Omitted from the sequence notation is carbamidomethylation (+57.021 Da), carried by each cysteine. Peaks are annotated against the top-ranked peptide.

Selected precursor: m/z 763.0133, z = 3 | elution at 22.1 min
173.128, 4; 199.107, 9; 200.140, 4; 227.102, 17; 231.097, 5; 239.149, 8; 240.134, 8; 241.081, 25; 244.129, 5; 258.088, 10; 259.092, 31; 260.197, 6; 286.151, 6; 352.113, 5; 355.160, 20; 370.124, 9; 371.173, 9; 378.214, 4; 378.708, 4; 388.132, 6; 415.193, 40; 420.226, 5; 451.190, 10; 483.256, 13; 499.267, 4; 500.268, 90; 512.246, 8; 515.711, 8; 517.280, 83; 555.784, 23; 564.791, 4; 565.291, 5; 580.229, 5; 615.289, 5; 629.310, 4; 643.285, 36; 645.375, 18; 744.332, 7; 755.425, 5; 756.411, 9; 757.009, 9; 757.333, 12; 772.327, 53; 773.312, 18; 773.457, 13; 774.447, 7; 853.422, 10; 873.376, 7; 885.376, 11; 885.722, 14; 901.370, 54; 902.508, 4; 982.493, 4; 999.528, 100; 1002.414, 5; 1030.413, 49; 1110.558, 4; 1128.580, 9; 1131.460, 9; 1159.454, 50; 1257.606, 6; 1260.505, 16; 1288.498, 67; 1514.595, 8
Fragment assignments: 260.197 is y2 | 420.226 is y3 | 517.280 is y4 | 645.375 is y5 | 999.528 is y8 | 500.268 is y8^2 | 1128.580 is y9 | 564.791 is y9^2 | 1257.606 is y10 | 629.310 is y10^2 | 286.151 is b2 | 415.193 is b3 | 512.246 is b4 | 643.285 is b5 | 772.327 is b6 | 901.370 is b7 | 451.190 is b7^2 | 1030.413 is b8 | 515.711 is b8^2 | 1159.454 is b9 | 580.229 is b9^2 | 1288.498 is b10 | 1514.595 is b12 | 499.267 is y4-18 | 756.411 is y6-17 | 378.708 is y6-17^2 | 982.493 is y8-17 | 1110.558 is y9-18 | 555.784 is y9-18^2 | 615.289 is a5 | 744.332 is a6 | 873.376 is a7 | 1002.414 is a8 | 1131.460 is a9 | 1260.505 is a10 | 757.009 is prec-18^3 | 757.333 is prec-17^3 | 199.107 is internal EP-28 | 227.102 is internal EP | 231.097 is internal EE-28 | 241.081 is internal EE-18 | 258.088 is internal PC | 259.092 is internal EE | 355.160 is internal PEQ | 370.124 is internal EEE-18 | 371.173 is internal PCL | 388.132 is internal EEE | 483.256 is internal PEQK | 565.291 is y9^2+i
Sequence: REEPMEEEEEPEQKPCLK - 99%
PTMs: only the fixed ones
Elemental formula: C94H151N25O37S2
Explained intensity: 89%
Taxon: Homo sapiens
Observed mass: 2286.018 Da

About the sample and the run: Sample organism: Homo sapiens. The sample: strain: LoVo. Enzyme: trypsin. Fragmentation used: HCD.